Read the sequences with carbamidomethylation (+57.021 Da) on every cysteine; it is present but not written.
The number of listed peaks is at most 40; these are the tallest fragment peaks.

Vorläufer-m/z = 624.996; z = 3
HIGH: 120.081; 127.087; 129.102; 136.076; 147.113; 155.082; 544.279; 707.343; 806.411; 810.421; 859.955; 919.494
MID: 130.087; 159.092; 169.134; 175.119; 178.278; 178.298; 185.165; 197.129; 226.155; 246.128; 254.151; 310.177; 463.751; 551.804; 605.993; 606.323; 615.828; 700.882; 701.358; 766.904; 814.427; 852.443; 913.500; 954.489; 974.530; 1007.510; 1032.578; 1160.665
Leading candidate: GPVSDQEKLLVYSFYK 99%
Molecular formula: C88H133N19O26
Share of listed intensity explained: 81%
Source protein: Diazepam-binding inhibitor-like 5 (Dbil5, O09035)
Order not fixed by the main ion series: D5-E7, S13-F14
Interpreted peaks: y1+ 147.113 | y2+ 310.177 | y4+ 544.279 | y5+ 707.343 | y6+ 806.411 | y7+ 919.494 | y8+ 1032.578 | y9+ 1160.665 | y12++ 766.904 | y13++ 810.421 | y14++ 859.955 | y15+++ 605.993 | b2+ 155.082 | b3+ 254.151 | b9+ 954.489 | y1-H2O+ 129.102 | y1-NH3+ 130.087 | y11-NH3++ 700.882 | a2+ 127.087 | a3+ 226.155 | int. PV-CO 169.134 | int. PV 197.129 | imm. F 120.081 | imm. Y 136.076 | y15+++ iso1 606.323

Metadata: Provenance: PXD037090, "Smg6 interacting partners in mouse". Sample from Mus musculus. Experimental condition: material: chromatoid body from testis; genotype: control (Smg6 floxed, Ngn3-Cre negative); extract: DDX4 immunoprecipitation (chromatoid body isolation). The proteins had been digested by trypsin. Acquisition details: instrument LTQ Orbitrap Elite, fragmentation HCD.